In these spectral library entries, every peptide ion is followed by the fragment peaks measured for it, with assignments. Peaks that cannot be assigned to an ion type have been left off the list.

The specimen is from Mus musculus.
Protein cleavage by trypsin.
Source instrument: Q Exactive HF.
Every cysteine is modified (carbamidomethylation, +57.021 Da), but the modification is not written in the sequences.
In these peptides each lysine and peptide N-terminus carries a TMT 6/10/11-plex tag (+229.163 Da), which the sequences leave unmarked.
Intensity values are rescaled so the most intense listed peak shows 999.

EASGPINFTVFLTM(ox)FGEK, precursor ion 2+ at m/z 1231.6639
120.081 152 Imm-F
183.150 95 int. PI-CO
201.124 19 int. TV
211.145 42 int. PI
230.171 999 whole tag
234.124 15 int. NF-CO
247.144 13 int. VF
262.119 38 int. NF
325.188 48 int. PIN
331.218 223 a1
345.155 66 int. NFT-H2O
359.213 488 b1
363.169 17 int. NFT
376.276 534 y1
382.209 16 int. GPIN
402.256 141 a2
430.251 370 b2
487.308 52 y2-H2O
489.287 150 a3
499.272 48 b3-H2O
505.319 163 y2
517.283 320 b3
546.310 63 a4
556.294 90 b4-H2O
562.341 266 y3
574.305 478 b4
643.360 18 a5
671.357 138 b5
709.411 226 y4
756.446 277 a6
766.432 238 b6-H2O
784.442 210 b6
792.447 197 y5-CH4SO
870.486 56 a7
893.496 238 y6-CH4SO
898.484 323 b7
1006.580 122 y7-CH4SO
1017.557 105 a8
1045.553 136 b8
1118.600 40 a9
1128.592 64 b9-H2O
1146.598 145 b9
1153.647 119 y8-CH4SO
1199.653 14 precursor-CH4SO(2+)
1200.159 37 precursor-CH4SO(2+) M+1
1227.657 49 b10-H2O
1228.654 50 b10-NH3
1245.667 85 b10
1252.711 58 y9-CH4SO
1353.759 52 y10-CH4SO
1364.739 19 a11
1392.738 75 b11
1505.826 19 b12
1614.874 14 y12-CH4SO
Confidence in the match: 0.99

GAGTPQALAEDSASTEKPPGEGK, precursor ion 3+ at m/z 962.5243
155.082 37 int. PG
201.087 19 int. AE
226.119 134 int. PQ
230.170 999 whole tag
259.197 26 a1
287.192 87 b1
297.156 107 int. PQA
330.234 76 a2
358.229 94 b2
358.711 40 y5(2+)
376.276 155 y1
381.177 29 int. PPGE
407.237 94 y6(2+)
410.240 35 int. PQAL
415.251 165 b3
433.298 220 y2
455.318 28 int. KP
487.307 36 int. EK
488.304 248 a4
498.288 33 b4-H2O
516.299 430 b4
562.342 44 y3
585.867 101 y7(2+)
619.363 124 y4
675.388 30 int. STEK
700.913 31 y9(2+)
713.416 56 a6
716.415 333 y5
741.411 169 b6
744.428 33 y10(2+)
784.453 43 a7
795.459 53 y6-H2O
812.449 208 b7
813.467 927 y6
823.463 70 y12(2+)
897.542 21 a8
925.532 126 b8
945.500 21 y14(2+)
956.851 27 precursor-NH3(3+)
981.016 22 y15(2+)
996.568 59 b9
1037.049 56 b17(2+)
1125.614 36 b10
1170.726 32 y7
1185.635 24 y19(2+)
1240.639 82 b11
1327.668 19 b12
1398.709 19 b13
1715.839 32 b16
Confidence in the match: 0.99

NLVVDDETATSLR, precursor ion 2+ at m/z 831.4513
102.056 68 Imm-E
112.087 67 Imm-R-NH3
157.109 27 y1-H2O
158.093 117 y1-NH3
175.119 450 y1
230.171 999 whole tag
271.177 33 y2-NH3
288.204 23 y2
316.219 55 a1
344.213 253 b1
358.209 23 y3-NH3
429.303 86 a2
457.298 186 b2
528.372 27 a3
556.367 149 b3
648.369 60 y6
655.436 63 b4
770.463 61 b5
777.411 132 y7
822.448 79 precursor-H2O(2+)
885.488 72 b6
892.439 110 y8
1007.467 41 y9
1014.533 37 b7
1106.536 63 y10
1205.601 40 y11
1318.698 26 y12
Confidence in the match: 0.99

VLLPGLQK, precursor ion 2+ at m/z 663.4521
101.072 11 Imm-Q
155.082 51 int. PG
171.113 11 int. GL
230.170 999 whole tag
268.166 51 int. LPG
301.244 323 a1
329.239 644 b1
376.276 271 y1
386.254 26 y5(2+)
396.225 57 int. PGLQ
414.328 102 a2
442.323 744 b2
486.326 12 y2-H2O
487.310 35 y2-NH3
504.335 141 y2
527.412 70 a3
555.408 325 b3
617.424 51 y3
674.441 120 y4
709.482 33 b5
754.470 23 y5-NH3
771.494 719 y5
884.580 77 y6
997.663 65 y7
Confidence in the match: 0.99

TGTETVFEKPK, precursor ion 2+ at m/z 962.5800
230.170 999 whole tag
303.223 95 a1
331.218 130 b1
376.276 140 y1
388.240 62 b2
455.318 103 y2-H2O
461.293 68 a3
473.329 580 y2
487.309 38 int. EK
489.287 75 b3
553.852 17 y5(2+)
590.336 70 a4
600.320 16 b4-H2O
618.330 178 b4
634.377 40 int. FEK
691.382 62 a5
701.369 44 b5-H2O
719.378 220 b5
726.412 64 b9(2+)
790.451 80 a6
800.437 38 b6-H2O
818.447 167 b6
830.587 143 y3
937.517 28 a7
953.567 56 precursor-H2O(2+)
959.631 67 y4
965.514 111 b7
1066.558 29 a8
1094.558 151 b8
1106.699 134 y5
1205.766 42 y6
1306.815 45 y7
1423.818 44 a9
1451.814 73 b9
Confidence in the match: 0.99